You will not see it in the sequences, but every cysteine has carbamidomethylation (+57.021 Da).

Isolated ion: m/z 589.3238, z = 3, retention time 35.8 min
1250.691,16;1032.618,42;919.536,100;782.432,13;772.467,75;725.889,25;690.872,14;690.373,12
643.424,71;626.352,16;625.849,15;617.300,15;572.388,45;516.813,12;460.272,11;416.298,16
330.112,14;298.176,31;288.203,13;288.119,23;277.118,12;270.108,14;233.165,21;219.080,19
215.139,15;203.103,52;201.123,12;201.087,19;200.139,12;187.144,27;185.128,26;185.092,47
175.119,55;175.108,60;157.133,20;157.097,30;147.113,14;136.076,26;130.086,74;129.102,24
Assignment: TTLAESMLFEAGVIKR
Match confidence: 99%
Mods: none | Calculated monoisotopic mass: 1764.9444 Da | Mass error: +2.9 ppm | Share of listed intensity explained: 84% | Bonds covered: 11 of 15 | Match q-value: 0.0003 | Stretches of unproven order: S6-M7, G12-V13, I14-K15
Identified fragments: 175.12 (y1) | 416.30 (y3) | 572.39 (y5) | 643.42 (y6) | 772.47 (y7) | 919.54 (y8) | 460.27 (y8²⁺) | 1032.62 (y9) | 516.81 (y9²⁺) | 1250.69 (y11) | 625.85 (y11²⁺) | 690.37 (y12²⁺) | 725.89 (y13²⁺) | 782.43 (y14²⁺) | 203.10 (b2) | 200.14 (y3-NH3²⁺) | 185.09 (b2-H2O) | 298.18 (b3-H2O) | 175.11 (a2) | 129.10 (internal GV-CO) | 157.10 (internal GV) | 157.13 (internal LA-CO) | 185.13 (internal LA) | 187.14 (internal TL-CO) | 201.09 (internal AE) | 215.14 (internal TL) | 219.08 (internal SM) | 270.11 (internal AES-H2O) | 277.12 (internal FE) | 288.12 (internal AES) | 626.35 (y11²⁺ iso1) | 690.87 (y12²⁺ iso1)

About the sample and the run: Protein cleavage by trypsin. Acquired on Q Exactive with HCD.